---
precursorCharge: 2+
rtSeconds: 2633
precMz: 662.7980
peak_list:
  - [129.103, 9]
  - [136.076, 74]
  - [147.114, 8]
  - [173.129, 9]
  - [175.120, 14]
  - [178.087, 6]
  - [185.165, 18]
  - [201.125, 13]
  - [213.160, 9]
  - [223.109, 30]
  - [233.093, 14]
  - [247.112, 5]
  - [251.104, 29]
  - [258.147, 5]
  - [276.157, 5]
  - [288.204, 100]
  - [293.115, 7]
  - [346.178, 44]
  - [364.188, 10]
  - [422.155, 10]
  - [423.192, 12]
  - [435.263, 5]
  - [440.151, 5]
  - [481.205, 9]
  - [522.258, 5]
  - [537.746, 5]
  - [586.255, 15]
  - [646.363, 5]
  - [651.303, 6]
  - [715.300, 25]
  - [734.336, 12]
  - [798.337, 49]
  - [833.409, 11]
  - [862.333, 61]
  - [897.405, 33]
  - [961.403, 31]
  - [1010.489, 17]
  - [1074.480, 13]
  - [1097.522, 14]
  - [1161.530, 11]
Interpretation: YSLVM(+15.99)EYM(+15.99)EK
Estimated probability: 0.99
PTMs: oxidation on M5 and oxidation on M8 | Monoisotopic mass: 1323.5727 Da | Precursor error: +6.6 ppm | Intensity explained: 79% | Backbone bonds with an ion: 9 of 9 | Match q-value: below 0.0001 | Species: Homo sapiens | Residues the ladder does not order: none
Ions assigned: 129.103 is y1-H2O, 136.076 is immonium Y, 147.114 is y1, 173.129 is internal SL-CO, 185.165 is internal LV-CO, 201.125 is internal SL, 213.160 is internal LV, 223.109 is a2, 233.093 is b2-H2O, 247.112 is internal VM(+15.99), 251.104 is b2, 258.147 is y2-H2O, 276.157 is y2, 293.115 is internal EY, 346.178 is b3-H2O, 364.188 is b3, 423.192 is y3, 440.151 is internal M(+15.99)EY, 481.205 is y7^2+, 522.258 is y4-CH4SO, 537.746 is y8^2+, 586.255 is y4, 651.303 is y5-CH4SO, 715.300 is y5, 798.337 is y6-CH4SO, 862.333 is y6, 897.405 is y7-CH4SO, 961.403 is y7, 1010.489 is y8-CH4SO, 1074.480 is y8, 1097.522 is y9-CH4SO, 1161.530 is y9

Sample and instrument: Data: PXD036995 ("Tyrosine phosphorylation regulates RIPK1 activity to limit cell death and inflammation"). The biological material was derived from Homo sapiens. Sample conditions: strain: HEK293T; material: cells; genotype: overexpression of Flag-tagged human RIPK1; treatment: anti-Flag pull-down of Flag-RIPK1; extract: anti-Flag immunoprecipitate, in-gel tryptic digest. Enzyme used for proteolysis: trypsin. Acquisition: HCD on Orbitrap Fusion.